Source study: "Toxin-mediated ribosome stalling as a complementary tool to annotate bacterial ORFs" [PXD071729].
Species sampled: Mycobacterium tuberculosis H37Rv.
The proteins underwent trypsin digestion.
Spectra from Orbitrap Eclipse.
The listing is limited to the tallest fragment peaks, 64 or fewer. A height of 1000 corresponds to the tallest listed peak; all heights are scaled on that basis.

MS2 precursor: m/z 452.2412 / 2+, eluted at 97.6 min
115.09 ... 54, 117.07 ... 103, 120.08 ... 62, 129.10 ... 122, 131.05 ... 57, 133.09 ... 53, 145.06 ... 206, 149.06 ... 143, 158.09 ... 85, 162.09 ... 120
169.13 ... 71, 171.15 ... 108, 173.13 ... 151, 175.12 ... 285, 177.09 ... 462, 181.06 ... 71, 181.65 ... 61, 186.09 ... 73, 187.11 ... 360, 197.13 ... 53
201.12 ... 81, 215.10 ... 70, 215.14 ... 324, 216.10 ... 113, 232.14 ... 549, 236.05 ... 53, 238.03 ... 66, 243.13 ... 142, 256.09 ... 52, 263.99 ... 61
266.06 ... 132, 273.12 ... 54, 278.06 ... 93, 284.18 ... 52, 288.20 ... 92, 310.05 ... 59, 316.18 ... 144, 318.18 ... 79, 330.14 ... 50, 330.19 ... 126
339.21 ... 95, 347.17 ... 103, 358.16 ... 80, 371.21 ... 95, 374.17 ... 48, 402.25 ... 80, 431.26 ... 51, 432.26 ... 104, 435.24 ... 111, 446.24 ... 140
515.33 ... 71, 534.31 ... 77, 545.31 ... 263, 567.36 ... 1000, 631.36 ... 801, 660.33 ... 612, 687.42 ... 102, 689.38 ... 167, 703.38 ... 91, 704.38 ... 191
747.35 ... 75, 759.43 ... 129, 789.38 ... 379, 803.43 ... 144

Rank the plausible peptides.
SGQPVM[+15.9949]IR (99%)

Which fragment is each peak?
567.36 → y5-64
631.36 → y5
175.12 → y1
145.06 → b2
316.18 → y5^2+
435.24 → y3
117.07 → a2
288.20 → y2
158.09 → y1-17
534.31 → y4
273.12 → b3
256.09 → b3-17
284.18 → y5-64^2+
Likely also present: IEDVVDGR, charge 2, m/z 451.73; its peaks: y2 232.14, b2 243.13, y3 347.17, b3 358.16, y4 446.24, y5 545.31, y6 660.33, y7 789.38